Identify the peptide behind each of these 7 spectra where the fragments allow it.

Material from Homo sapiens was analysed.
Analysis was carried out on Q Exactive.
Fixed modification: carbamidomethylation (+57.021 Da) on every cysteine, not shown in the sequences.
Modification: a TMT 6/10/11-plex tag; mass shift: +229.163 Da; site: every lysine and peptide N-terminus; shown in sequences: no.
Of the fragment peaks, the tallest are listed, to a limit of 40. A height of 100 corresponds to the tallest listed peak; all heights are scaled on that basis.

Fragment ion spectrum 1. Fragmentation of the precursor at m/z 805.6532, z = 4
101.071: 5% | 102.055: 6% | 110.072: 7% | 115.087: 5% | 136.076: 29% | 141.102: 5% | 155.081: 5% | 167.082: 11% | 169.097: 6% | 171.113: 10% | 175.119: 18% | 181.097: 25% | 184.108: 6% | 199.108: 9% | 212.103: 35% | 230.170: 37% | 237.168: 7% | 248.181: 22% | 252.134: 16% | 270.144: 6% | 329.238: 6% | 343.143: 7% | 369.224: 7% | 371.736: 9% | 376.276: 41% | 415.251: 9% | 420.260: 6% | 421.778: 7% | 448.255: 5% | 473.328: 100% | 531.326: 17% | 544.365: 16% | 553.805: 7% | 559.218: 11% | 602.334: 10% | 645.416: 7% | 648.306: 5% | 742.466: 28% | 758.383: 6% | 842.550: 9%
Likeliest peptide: unidentified

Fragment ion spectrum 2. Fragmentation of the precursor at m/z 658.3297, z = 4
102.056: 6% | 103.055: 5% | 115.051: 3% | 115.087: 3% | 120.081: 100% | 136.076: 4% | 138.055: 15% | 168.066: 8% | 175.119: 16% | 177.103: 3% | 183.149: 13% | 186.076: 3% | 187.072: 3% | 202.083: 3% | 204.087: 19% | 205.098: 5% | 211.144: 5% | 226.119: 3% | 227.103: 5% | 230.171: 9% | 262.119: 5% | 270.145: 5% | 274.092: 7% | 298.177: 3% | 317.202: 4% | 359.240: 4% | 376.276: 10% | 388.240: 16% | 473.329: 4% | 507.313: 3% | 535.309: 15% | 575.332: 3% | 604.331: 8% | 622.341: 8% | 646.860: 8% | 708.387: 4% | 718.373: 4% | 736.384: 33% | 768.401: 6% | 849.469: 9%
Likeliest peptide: no confident match

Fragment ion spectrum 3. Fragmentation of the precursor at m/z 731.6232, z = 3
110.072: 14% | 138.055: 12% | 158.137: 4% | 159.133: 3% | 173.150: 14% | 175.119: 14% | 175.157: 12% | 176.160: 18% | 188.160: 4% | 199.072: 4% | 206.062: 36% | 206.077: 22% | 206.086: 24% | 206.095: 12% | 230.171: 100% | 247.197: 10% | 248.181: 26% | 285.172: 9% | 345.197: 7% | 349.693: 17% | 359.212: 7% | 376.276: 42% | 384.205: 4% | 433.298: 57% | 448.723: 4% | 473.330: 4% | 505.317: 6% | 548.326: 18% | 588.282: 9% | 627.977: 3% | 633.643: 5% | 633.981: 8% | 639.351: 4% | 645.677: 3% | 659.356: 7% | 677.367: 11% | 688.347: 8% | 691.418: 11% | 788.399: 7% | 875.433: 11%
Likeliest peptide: GRGS(+79.97)ES(+79.97)EQS(+79.97)EEDGK
ID confidence: 99%
Modified residues: phosphorylation on S4, phosphorylation on S6 and phosphorylation on S9 | Molecular formula: C72[13C]8H134N21[15N]2O42P3 | Taxon: Homo sapiens
Peak identities: intact tag 230.171, b4-H3PO4^2 285.172, b5-H3PO4^2 349.693, y1 376.276, y2 433.298, y3 548.326, y4-H2O 659.356, y4 677.367, y5-H2O 788.399, y6-H3PO4 875.433

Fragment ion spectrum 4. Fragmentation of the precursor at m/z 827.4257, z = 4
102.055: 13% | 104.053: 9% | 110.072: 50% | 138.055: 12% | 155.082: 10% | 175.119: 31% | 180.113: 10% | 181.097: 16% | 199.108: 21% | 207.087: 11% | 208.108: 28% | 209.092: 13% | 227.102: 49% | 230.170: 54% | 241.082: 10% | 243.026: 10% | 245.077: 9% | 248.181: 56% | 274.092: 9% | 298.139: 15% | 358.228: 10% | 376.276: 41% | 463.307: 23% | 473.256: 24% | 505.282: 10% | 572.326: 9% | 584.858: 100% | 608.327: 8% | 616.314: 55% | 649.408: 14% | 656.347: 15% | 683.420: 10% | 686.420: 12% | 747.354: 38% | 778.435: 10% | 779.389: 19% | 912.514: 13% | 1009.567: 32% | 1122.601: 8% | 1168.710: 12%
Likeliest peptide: no reliable match

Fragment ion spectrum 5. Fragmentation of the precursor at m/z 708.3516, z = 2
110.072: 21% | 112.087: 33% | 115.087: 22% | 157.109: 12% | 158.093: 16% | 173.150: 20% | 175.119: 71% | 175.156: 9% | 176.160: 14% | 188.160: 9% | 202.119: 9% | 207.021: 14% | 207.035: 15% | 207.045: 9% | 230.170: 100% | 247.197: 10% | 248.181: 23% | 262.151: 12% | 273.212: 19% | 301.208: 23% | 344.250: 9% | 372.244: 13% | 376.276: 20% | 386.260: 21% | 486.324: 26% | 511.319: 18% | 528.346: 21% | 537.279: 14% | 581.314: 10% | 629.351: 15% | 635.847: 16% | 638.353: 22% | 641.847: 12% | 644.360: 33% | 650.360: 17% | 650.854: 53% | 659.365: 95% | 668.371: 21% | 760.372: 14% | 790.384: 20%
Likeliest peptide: AARPSS(+79.97)FQSR
ID confidence: 75%
Other possibilities: AARPS(+79.97)SFQSR [20%]
Taxon: Homo sapiens
Peak identities (first sequence): imm(R-NH3) 112.087, y1-H2O 157.109, y1-NH3 158.093, y1 175.119, intact tag 230.170, y2 262.151, a1 273.212, b1 301.208, a2 344.250, b2 372.244, b3-NH3 511.319, b3 528.346, y4 537.279, prec-H3PO4^2 659.365, y7-H3PO4 790.384

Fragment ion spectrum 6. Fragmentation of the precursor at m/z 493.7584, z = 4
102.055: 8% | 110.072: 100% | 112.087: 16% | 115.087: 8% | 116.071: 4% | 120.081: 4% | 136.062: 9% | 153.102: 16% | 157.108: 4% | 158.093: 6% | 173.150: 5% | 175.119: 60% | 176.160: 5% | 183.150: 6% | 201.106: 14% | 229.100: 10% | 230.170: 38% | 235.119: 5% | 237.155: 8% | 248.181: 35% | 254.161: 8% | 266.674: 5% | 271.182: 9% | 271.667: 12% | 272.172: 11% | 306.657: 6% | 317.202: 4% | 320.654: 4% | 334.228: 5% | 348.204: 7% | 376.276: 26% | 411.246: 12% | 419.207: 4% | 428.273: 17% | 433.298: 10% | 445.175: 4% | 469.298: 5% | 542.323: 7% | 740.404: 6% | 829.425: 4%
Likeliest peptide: unassigned

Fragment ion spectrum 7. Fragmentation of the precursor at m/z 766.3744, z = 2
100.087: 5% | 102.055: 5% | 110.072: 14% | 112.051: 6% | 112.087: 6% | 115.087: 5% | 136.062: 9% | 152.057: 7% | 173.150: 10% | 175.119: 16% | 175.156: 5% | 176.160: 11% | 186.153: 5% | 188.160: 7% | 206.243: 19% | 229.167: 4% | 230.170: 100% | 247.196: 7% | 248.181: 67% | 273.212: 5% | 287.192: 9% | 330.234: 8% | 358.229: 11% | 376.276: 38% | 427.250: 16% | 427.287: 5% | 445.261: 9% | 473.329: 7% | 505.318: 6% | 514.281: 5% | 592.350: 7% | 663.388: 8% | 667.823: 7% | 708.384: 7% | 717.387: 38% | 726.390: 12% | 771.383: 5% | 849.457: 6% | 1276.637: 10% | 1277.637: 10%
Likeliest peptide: GASS(+79.97)AGEASEK
ID confidence: 65%
Other possibilities: GAS(+79.97)SAGEASEK [35%]
Taxon: Homo sapiens
Peak identities (first sequence): imm(E) 102.055, intact tag 230.170, b1 287.192, a2 330.234, b2 358.229, y1 376.276, b3-H2O 427.250, b3 445.261, y2 505.318, b4-H3PO4 514.281, y3 592.350, y4 663.388, prec-H3PO4^2 717.387, b7-H3PO4 771.383, y6 849.457